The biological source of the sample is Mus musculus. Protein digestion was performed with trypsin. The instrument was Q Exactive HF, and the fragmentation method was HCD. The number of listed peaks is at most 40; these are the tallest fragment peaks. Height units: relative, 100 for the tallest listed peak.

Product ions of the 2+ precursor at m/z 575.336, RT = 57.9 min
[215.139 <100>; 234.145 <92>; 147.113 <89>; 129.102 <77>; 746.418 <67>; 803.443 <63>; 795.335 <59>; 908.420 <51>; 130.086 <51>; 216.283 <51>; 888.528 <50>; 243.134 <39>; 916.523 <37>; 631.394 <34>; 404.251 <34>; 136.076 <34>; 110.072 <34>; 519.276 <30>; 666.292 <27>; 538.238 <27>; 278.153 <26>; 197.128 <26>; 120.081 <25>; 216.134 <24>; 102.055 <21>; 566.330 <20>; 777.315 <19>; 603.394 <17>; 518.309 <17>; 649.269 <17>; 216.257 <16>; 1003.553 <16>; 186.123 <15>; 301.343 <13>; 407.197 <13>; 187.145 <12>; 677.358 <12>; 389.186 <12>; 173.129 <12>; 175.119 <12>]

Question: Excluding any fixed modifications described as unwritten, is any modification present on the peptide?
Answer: Yes, list deamidation on N6.

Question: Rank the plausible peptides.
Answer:
* RTLFIN(+0.98)GISK, 0.99

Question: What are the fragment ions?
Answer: y1 at 147.113, y2 at 234.145, y4 at 404.251, y5 at 519.276, b4 at 518.309, b5 at 631.394, b6 at 746.418, b7 at 803.443, b8 at 916.523, b9 at 1003.553, y1-H2O at 129.102, y1-NH3 at 130.086, y2-H2O at 216.134, a5 at 603.394, a8 at 888.528, parent-H2O++ at 566.330, int(TL-CO) at 187.145, int(TL-H2O) at 197.128, int(TL) at 215.139, imm F at 120.081

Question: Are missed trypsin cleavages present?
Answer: Missed cleavages: 1; C-terminal to R1.